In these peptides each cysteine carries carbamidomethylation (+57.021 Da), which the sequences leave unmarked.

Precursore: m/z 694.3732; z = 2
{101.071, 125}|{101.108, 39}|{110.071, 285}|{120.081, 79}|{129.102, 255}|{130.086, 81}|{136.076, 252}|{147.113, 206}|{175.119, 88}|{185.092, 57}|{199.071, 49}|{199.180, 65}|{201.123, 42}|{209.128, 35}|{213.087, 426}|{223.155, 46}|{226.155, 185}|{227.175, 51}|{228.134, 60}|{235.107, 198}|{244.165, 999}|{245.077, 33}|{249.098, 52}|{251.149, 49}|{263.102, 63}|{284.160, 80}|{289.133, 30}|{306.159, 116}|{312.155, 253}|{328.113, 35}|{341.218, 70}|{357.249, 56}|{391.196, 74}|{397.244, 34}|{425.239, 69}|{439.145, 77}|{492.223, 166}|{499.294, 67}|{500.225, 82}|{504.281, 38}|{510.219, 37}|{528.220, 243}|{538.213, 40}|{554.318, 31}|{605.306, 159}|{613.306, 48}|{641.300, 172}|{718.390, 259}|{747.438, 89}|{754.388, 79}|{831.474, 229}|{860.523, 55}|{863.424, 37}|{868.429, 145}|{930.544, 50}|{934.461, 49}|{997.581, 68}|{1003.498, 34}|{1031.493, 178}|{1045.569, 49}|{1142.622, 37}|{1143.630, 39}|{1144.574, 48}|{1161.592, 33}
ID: DFQHILNYLPK (firm)
Theoretical neutral mass: 1386.7296 Da
Bonds covered: 9 of 10
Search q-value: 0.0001
From protein: Aminomethyltransferase (gcvT, B5Y9D5)
Position in protein: 119-129
Neutral mass: 1386.732 Da
Annotated peaks:
101.071: imm Q
101.108: imm K
110.071: imm H
120.081: imm F
129.102: y1-H2O
130.086: y1-NH3
136.076: imm Y
147.113: y1
199.180: int. IL-CO
223.155: int. HI-CO
226.155: y2-H2O
227.175: int. IL
228.134: int. LN
235.107: a2
244.165: y2
251.149: int. HI
263.102: b2
341.218: int. ILN
357.249: y3
391.196: int. LNY
499.294: y8++
500.225: a4
504.281: int. ILNY
528.220: b4
613.306: a5
641.300: b5
747.438: y6
754.388: b6
860.523: y7
868.429: b7
997.581: y8
1003.498: a8
1031.493: b8
1144.574: b9
Likely interfering peptide: EDPDVILIGEMR (2+, m/z 693.85): y1 175.119, b2 245.077, y2 306.159, y4 492.223, y5 605.306, y6 718.390, y7 831.474, y8 930.544, y9 1045.569, y10 1142.622

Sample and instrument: Conditions of this sample: organism: SEM1b microbial consortium (Ruminiclostridium thermocellum, Coprothermobacter proteolyticus, Methanothermobacter thermautotrophicus and others); material: cells from culture; medium: spruce cellulose medium; time: 13 h. The peptides come from proteins digested with trypsin. Setup: Q Exactive, HCD.